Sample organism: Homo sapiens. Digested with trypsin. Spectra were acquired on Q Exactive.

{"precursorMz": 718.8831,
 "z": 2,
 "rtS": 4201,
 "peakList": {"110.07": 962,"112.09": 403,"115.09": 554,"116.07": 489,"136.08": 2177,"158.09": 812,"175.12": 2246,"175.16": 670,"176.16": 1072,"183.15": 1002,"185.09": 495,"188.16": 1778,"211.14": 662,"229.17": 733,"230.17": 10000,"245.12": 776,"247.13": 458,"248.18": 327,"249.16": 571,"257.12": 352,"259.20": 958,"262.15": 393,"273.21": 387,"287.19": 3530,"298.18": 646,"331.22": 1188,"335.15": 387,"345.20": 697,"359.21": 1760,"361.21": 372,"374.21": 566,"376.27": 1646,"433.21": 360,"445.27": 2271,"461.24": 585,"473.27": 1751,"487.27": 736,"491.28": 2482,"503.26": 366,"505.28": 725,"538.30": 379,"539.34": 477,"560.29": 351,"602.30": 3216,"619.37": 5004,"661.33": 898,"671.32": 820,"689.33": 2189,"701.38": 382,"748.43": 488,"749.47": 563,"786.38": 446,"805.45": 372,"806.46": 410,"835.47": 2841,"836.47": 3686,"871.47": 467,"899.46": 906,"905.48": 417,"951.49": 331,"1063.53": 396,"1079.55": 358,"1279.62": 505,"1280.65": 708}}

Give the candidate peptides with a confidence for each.
[TMT6plex]-EQN[Deamidated]SPIYISR (prob. 99%)

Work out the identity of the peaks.
y1 (175.12); y2 (262.15); y4 (538.30); y6 (748.43); y7 (835.47); b1 (359.21); b2 (487.27); b3 (602.30); b4 (689.33); b5 (786.38); b6 (899.46); y1-NH3 (158.09); y2-NH3 (245.12); b4-H2O (671.32); a1 (331.22); a4 (661.33); a6 (871.47); int(SPI) (298.18); int(PIY) (374.21); int(SPIY) (461.24); imm(R-NH3) (112.09); imm(Y) (136.08); whole tag (230.17)